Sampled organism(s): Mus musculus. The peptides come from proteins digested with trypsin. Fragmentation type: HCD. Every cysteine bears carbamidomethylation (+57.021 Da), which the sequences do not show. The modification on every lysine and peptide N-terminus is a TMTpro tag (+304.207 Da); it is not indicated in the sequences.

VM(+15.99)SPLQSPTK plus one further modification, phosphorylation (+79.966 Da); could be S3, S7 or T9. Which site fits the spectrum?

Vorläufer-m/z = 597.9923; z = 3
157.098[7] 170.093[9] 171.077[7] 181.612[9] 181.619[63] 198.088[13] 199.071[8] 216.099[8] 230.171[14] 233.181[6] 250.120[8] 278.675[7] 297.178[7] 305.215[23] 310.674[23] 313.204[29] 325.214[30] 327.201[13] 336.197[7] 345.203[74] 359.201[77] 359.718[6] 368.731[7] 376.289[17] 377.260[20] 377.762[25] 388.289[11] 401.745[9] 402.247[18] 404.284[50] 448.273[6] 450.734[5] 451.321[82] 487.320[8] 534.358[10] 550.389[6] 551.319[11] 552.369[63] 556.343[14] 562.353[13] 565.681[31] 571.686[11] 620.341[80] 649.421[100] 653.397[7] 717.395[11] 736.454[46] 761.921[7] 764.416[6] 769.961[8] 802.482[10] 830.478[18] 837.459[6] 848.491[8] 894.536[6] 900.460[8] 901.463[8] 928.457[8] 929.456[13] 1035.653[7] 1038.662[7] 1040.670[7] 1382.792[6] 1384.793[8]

Ion evidence (y4++ at 368.731, y4+ at 736.454 and b5+ at 928.457) fits S3, not S7. Take y2+ at 552.369, y3+ at 649.421 and y4+ at 736.454: this evidence fits S3 and not T9. The peptide is VM(+15.99)S(+79.97)PLQSPTK, with the modification on S3.

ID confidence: 0.99
Annotation: 649.421 -> y3+, 451.321 -> y1+, 620.341 -> b3-H3PO4+, 552.369 -> y2+, 404.284 -> b1+, 736.454 -> y4+, 325.214 -> y3++, 305.215 -> whole tag, 830.478 -> b5-H3PO4+, 376.289 -> a1+, 198.088 -> QS-H2O internal, 551.319 -> b2+, 717.395 -> b4-H3PO4+, 534.358 -> y2-H2O+, 216.099 -> QS internal, 487.320 -> b2-CH4SO+, 901.463 -> a5+ 13C, 900.460 -> a5+, 928.457 -> b5+, 368.731 -> y4++